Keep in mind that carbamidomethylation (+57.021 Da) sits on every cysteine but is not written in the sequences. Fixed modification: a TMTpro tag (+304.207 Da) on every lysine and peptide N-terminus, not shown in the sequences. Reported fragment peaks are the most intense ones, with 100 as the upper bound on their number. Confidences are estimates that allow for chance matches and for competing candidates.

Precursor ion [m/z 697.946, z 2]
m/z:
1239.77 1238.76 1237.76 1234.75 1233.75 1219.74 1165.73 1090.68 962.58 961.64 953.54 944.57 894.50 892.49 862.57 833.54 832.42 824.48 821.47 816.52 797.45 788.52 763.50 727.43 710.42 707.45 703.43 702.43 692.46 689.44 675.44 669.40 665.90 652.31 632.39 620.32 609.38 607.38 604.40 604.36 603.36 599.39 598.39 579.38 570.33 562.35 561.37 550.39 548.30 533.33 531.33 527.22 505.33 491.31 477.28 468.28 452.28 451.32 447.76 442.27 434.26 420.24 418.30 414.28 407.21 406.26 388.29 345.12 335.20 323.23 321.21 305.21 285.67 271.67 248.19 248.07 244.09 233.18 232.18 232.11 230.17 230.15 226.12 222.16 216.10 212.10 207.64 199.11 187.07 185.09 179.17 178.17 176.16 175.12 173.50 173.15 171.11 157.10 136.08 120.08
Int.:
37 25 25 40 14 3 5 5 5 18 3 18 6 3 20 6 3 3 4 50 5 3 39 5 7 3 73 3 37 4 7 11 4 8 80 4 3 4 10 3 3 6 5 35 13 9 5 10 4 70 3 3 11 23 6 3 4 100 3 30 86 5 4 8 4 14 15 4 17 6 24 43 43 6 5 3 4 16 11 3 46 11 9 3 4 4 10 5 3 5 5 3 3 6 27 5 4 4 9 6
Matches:
1) EVVALQK (0.98)
PTMs: only the fixed ones | Chemical formula: C51[13C]14H113N11[15N]4O17 | Share of listed intensity explained: 51% | Bonds covered: 6 of 6 | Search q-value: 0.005 | Protein's organism: Rattus norvegicus | Observed mass: 1393.877 Da
Fragment assignments: 171.11 = int. VA, 305.21 = tag ion, 406.26 = a1, 434.26 = b1, 451.32 = y1, 505.33 = a2, 533.33 = b2, 561.37 = y2-H2O, 562.35 = y2-NH3, 579.38 = y2, 604.40 = a3, 632.39 = b3, 675.44 = y3-NH3, 689.44 = precursor-NH3²⁺, 692.46 = y3, 703.43 = b4, 763.50 = y4, 788.52 = a5, 816.52 = b5, 862.57 = y5, 944.57 = b6, 961.64 = y6

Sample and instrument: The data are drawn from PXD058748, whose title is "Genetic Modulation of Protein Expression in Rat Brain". Species sampled: Rattus norvegicus. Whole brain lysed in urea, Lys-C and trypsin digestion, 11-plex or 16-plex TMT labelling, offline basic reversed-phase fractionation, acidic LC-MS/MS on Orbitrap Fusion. Experimental condition: material: whole brain. Digest: trypsin. Data were collected with HCD fragmentation on Orbitrap Fusion.